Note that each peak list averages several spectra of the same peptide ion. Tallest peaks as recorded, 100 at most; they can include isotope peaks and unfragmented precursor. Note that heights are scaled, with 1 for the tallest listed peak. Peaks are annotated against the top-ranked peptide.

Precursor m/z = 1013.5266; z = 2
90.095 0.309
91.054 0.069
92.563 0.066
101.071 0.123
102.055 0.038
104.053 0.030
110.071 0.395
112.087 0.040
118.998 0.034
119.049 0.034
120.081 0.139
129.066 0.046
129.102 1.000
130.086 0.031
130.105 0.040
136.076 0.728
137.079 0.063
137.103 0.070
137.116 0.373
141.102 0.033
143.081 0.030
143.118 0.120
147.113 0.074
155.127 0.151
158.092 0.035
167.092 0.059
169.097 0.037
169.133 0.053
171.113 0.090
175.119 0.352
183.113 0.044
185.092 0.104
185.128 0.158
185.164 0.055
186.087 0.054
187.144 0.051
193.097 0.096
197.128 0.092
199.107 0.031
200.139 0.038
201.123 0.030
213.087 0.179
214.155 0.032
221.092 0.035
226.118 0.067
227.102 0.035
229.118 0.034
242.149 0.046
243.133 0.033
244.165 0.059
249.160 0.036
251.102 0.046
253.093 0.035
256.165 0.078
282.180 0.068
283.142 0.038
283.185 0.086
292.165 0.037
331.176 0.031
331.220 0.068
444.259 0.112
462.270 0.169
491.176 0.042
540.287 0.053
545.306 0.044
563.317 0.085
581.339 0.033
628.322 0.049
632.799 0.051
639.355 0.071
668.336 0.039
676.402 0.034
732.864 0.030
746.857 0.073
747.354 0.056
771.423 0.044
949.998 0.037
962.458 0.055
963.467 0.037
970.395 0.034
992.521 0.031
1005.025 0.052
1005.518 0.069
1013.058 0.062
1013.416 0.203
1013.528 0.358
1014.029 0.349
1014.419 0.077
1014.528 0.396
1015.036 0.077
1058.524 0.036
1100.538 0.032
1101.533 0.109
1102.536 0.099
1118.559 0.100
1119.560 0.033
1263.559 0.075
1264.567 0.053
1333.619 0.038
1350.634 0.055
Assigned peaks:
175.119 y1+
331.220 y2+
1118.559 y9+
221.092 b2+
462.270 b4+
563.317 b5+
676.402 b6+
158.092 y1-NH3+
1101.533 y9-NH3+
1333.619 y11-NH3+
331.176 b3-H2O+
444.259 b4-H2O+
545.306 b5-H2O+
193.097 a2+
1013.528 precursor++
102.055 imm. E
104.053 imm. M
112.087 imm. R-NH3
136.076 imm. Y
137.079 imm. Y iso1
1014.029 precursor++ iso1
1014.528 precursor++ iso2
1015.036 precursor++ iso3
1102.536 y9-NH3+ iso1
1119.560 y9+ iso1
Assignment: GYKLTLTMPETMSIERR 0.90
Modified residues: none
Theoretical neutral mass: 2025.0387 Da
Explained intensity: 35%
Bonds covered: 7 of 16
Species: Escherichia coli
Residues the ladder does not order: G1-Y2, K3-L4, T7-M8, P9-E15

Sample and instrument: The sample was prepared from Escherichia coli. Fragmentation used: HCD.